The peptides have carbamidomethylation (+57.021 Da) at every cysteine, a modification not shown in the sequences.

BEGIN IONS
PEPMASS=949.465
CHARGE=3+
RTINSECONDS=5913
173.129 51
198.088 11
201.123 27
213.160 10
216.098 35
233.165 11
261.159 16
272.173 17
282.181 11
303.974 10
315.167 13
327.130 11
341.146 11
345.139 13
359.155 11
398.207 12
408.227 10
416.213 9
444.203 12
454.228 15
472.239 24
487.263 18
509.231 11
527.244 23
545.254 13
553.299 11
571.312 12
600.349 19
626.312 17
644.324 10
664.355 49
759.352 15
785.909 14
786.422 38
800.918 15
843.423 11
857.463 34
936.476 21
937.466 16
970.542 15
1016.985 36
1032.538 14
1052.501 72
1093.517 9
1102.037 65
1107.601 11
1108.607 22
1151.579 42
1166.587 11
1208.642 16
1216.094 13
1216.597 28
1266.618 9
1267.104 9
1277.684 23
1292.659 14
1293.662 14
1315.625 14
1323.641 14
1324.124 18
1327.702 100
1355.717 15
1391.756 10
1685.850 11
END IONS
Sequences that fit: unassigned
Neutral mass: 2845.373 Da

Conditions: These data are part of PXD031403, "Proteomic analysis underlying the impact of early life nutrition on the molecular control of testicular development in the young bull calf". Origin (species): Bos taurus. Sample conditions: material: testes parenchyma. Protease for the digest: trypsin. The spectra come from Q Exactive, and fragmentation was by HCD.